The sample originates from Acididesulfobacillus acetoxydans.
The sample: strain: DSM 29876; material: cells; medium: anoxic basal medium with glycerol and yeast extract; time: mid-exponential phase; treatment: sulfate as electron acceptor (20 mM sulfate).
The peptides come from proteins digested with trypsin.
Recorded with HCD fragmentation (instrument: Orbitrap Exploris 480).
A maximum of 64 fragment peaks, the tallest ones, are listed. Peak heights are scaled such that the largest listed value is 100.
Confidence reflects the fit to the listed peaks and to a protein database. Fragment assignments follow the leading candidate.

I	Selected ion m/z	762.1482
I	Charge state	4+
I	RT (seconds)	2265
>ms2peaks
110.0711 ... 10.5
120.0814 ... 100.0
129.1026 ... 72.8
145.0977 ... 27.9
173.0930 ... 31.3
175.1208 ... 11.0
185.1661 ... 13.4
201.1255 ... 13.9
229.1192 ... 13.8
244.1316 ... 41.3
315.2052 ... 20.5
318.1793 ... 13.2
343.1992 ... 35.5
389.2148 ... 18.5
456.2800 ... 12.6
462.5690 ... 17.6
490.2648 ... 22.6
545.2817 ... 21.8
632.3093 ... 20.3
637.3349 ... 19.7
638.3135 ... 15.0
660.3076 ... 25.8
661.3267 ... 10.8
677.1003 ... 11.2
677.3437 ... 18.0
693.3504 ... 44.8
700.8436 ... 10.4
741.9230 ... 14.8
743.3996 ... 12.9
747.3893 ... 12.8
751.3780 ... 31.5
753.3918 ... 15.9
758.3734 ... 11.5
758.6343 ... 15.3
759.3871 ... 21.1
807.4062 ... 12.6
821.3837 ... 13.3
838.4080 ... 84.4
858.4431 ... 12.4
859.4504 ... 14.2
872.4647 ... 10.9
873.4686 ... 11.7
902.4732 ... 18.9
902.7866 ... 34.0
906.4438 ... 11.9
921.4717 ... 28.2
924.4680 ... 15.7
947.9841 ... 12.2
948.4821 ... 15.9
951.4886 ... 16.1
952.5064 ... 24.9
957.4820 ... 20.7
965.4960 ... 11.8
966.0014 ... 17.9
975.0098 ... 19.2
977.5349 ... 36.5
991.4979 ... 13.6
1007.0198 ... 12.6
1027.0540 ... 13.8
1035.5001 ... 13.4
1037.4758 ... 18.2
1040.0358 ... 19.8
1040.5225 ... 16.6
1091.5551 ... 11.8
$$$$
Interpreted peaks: F immonium (120.0814) | y1-H2O (129.1026) | a2 (145.0977) | b2 (173.0930) | b3 (244.1316) | a4 (315.2052) | y4 (318.1793) | b4 (343.1992) | y5 (389.2148) | b5 (456.2800) | y6 (490.2648) | y7 (637.3349) | y14++ (693.3504) | y8 (751.3780) | y9-NH3 (821.3837) | y9 (838.4080) | y10 (951.4886) | b19-H2O++ (965.4960) | b19-NH3++ (966.0014)
Ranking:
1. TAAVIVDQKSDYAKGLADTFISNFTAGGGK, strong
Chemical formula: C135H213N35O45 | Theoretical neutral mass: 3044.5455 Da | Precursor mass error: +6.0 ppm | Matched intensity: 46% | Backbone bonds with an ion: 12 of 29 | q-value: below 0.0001 | Protein: Extracellular ligand-binding receptor (DEACI_0435, A0A8S0XAH4)